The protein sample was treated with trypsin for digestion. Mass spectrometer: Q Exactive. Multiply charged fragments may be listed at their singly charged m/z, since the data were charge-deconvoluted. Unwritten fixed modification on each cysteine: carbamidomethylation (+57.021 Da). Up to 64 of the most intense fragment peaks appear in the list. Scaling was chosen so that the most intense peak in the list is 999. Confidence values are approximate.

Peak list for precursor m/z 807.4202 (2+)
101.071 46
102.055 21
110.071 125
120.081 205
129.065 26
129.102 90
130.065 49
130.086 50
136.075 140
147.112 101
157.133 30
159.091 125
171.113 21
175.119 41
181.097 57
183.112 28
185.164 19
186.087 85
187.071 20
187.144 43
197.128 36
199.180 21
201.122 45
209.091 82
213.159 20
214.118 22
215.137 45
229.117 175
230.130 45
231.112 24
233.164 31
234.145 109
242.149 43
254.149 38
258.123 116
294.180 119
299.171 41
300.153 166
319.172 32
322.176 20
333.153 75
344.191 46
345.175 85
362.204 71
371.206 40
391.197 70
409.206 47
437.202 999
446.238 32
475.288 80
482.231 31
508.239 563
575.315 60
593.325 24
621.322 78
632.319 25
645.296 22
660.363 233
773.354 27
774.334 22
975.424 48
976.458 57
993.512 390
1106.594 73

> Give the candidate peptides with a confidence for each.
(-17.03)-QPIDAIWFGQLQSK
Chance of being right: 99%

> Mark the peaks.
101.071 immonium Q | 120.081 immonium F | 129.102 y1-H2O | 130.086 y1-NH3 | 147.112 y1 | 159.091 immonium W | 181.097 a2 | 186.087 GQ internal | 187.071 DA internal | 201.122 ID-CO internal | 209.091 b2 | 229.117 ID internal | 234.145 y2 | 242.149 QL internal | 294.180 a3 | 299.171 GQL internal | 300.153 IDA internal | 322.176 b3 | 333.153 FGQ internal | 344.191 y3-H2O | 345.175 y3-NH3 | 362.204 y3 | 371.206 AIW internal | 409.206 a4 | 437.202 b4 | 446.238 FGQL internal | 475.288 y4 | 508.239 b5 | 593.325 a6 | 621.322 b6 | 660.363 y6 | 993.512 y8 | 1106.594 y9

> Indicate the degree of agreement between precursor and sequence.
The m/z calculates to 807.4197, so the error is +0.6 ppm.

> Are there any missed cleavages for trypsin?
No missed cleavages.